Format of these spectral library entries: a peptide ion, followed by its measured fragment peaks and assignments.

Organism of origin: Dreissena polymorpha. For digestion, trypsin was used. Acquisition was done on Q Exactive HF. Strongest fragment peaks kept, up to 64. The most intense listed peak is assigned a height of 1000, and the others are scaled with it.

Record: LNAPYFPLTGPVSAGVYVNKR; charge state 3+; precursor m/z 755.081
[
169.10=73 "internal AP"
169.13=117 "internal PV-CO"
171.11=266
175.12=197 "y1"
183.11=189
183.15=389 "internal PL-CO"
191.12=119
197.13=85 "internal PV"
200.14=126 "a2"
211.11=202 "b2-NH3"
211.14=255 "internal PL"
213.89=82
215.14=75 "internal LT"
219.11=167
221.13=77
228.13=1000 "b2"
233.13=493 "internal PY-CO"
235.14=74
242.15=146
245.13=89 "internal FP"
249.12=69
251.10=85
254.15=88 "internal GPV"
261.12=659 "internal PY"
283.14=70 "internal NAP"
294.18=69 "internal PLT-H2O"
299.17=187 "b3"
310.18=77
312.19=140 "internal PLT"
318.18=75
332.16=162 "internal APY"
340.20=95 "y5++"
351.20=113
369.21=84 "internal PLTG"
392.20=69
408.19=266 "internal PYF"
417.26=136 "y3"
429.18=79
451.23=75
516.32=94 "y4"
556.23=70
593.31=203
595.33=156 "y11++"
623.85=86 "y12++"
624.35=101 "y12++ isotope"
674.37=308 "y13++"
679.39=284 "y5"
770.44=132 "y15-H2O++"
778.46=91 "y6"
779.44=728 "y15++"
835.48=494 "y7"
852.98=195 "y16++"
906.52=248 "y8"
956.40=77
983.03=93 "y18++"
993.55=487 "y9"
1092.60=81 "y10"
1154.55=88
1179.59=157
1189.66=479 "y11"
1246.69=485 "y12"
1347.74=344 "y13"
1460.81=96 "y14"
1557.88=328 "y15"
]
How sure: almost certain, 99%

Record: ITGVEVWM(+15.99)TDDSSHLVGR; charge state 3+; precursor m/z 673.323
[
142.12=343
147.11=457
157.10=365
157.13=251
159.09=561 "Imm-W"
170.06=220
175.12=529 "y1"
183.11=364
187.14=700 "a2"
197.13=227 "b2-H2O"
201.12=343
211.11=255
215.14=618 "b2"
226.08=228
228.13=433
229.12=350
230.08=521
232.14=573 "y2"
233.17=264
240.10=240
243.11=417
253.10=362
254.15=640 "b3-H2O"
286.14=459 "internal GVE"
291.17=386
331.21=379 "y3"
332.20=223
341.11=263
358.14=626
360.22=286
387.19=239 "internal TGVE"
422.21=317
444.29=277 "y4"
475.25=258
489.18=287
535.29=242
588.25=237
634.36=332
669.81=228
670.31=229
678.32=238 "y12-CH4SO++"
702.29=438
710.32=282 "y12++"
755.42=496 "y7"
787.92=230
798.35=309
815.37=450 "y14-H2O++"
831.39=259
832.44=692
870.44=494 "y8"
875.51=481
942.44=315
959.46=308
985.47=413 "y9"
1003.55=268
1071.48=270
1086.52=1000 "y10"
1088.50=330
1089.51=404
1118.60=343
1169.55=472 "y11-CH4SO"
1233.56=243 "y11"
1355.63=350 "y12-CH4SO"
1419.62=234 "y12"
]
How sure: highly likely, 90%

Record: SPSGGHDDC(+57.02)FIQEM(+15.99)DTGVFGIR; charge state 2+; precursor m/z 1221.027
[
168.07=297
175.12=374 "y1"
186.08=229
204.09=702
316.17=67
345.22=255 "y3"
367.14=94 "internal GGHD"
385.21=65
492.29=364 "y4"
495.23=183 "a6"
505.21=108 "b6-H2O"
523.22=108 "b6"
638.25=215 "b7"
648.38=310 "y6"
749.43=1000 "y7"
753.28=238 "b8"
864.45=258 "y8"
902.33=69
913.30=66 "b9"
947.49=310 "y9-CH4SO"
996.45=72 "y17-CH4SO++"
996.94=117 "y17-CH4SO++ isotope"
1011.51=81 "y9"
1028.45=74 "y17++"
1053.46=106
1060.38=370 "b10"
1076.53=365 "y10-CH4SO"
1128.99=79 "y20++"
1140.55=111 "y10"
1145.49=230
1173.47=391 "b11"
1174.49=117
1180.02=115
1180.52=250
1187.58=113
1189.03=757 "prec-CH4SO++"
1204.59=597 "y11-CH4SO"
1212.01=80 "prec-H2O++"
1212.53=115 "prec-NH3++"
1268.59=369 "y11"
1301.52=240 "b12"
1317.67=287 "y12-CH4SO"
1381.68=87 "y12"
1430.56=179 "b13"
1464.73=272
1624.77=234
1628.65=116
1688.77=99 "y14"
1739.81=279 "y15-CH4SO"
1802.87=92
1803.82=300 "y15"
1847.86=101
1854.82=285 "y16-CH4SO"
]
How sure: almost certain, 99%

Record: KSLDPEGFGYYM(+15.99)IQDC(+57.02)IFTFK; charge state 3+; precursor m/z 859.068
[
187.14=227
199.11=281 "b2-NH3"
199.18=657
201.12=458 "internal SL"
204.09=155
215.14=208
226.12=175
227.10=192 "internal PE"
227.18=441
228.13=154
230.08=597
231.11=159 "internal FT-H2O"
233.13=199
247.11=177
249.12=139 "internal FT"
270.14=206
276.17=185 "y2-H2O"
294.18=500 "y2"
311.10=177 "internal YM(+15.99)"
316.13=171
341.19=206
387.10=208
395.23=783 "y3"
444.25=624 "b4"
542.30=861 "y4"
543.30=167
560.30=152
670.34=182 "b6"
672.35=265
673.35=517
727.38=182
803.44=190
815.41=193 "y6"
830.43=182
875.42=191
879.39=171
921.49=511
930.43=875 "y7"
931.45=805 "b9"
985.52=223
1020.51=188
1041.48=495 "y8-NH3"
1058.50=950 "y8"
1094.51=1000 "b10"
1171.57=614 "y9"
1257.57=278 "b11"
1258.59=286
1341.63=177
]
How sure: almost certain, 99%

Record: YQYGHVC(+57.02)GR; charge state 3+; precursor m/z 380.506
[
84.04=83 "Imm-Q-NH3"
84.08=301
86.10=929
87.06=71
88.04=130
91.05=55
101.07=72 "Imm-Q"
110.07=444 "Imm-H"
112.09=63 "Imm-R-NH3"
119.05=79
120.08=408
129.10=388
130.09=54
136.08=1000 "Imm-Y"
147.04=103
147.11=68
155.09=67
158.09=88 "y1-NH3"
167.09=98
172.11=93
173.13=55
175.12=277 "y1"
181.10=110
189.09=59
195.09=164
209.09=63
222.09=52
226.12=31
232.14=172 "y2"
239.11=286
258.16=33
266.13=108
267.65=80
272.17=98
276.17=145
283.14=75
286.15=75
314.65=181 "y5++"
318.12=54
335.15=115
338.18=85
343.16=77 "y6++"
346.19=33
355.21=61
360.24=211
367.17=141
392.17=217 "y3"
424.69=78 "y7++"
432.17=133
441.19=77
449.19=561
466.24=187
475.26=148
479.72=54
480.21=74 "y8-NH3++"
491.24=233 "y4"
562.28=156
579.32=92
588.35=100
675.36=128
685.32=82 "y6"
751.41=79
786.39=80
803.42=203
]
How sure: almost certain, 99%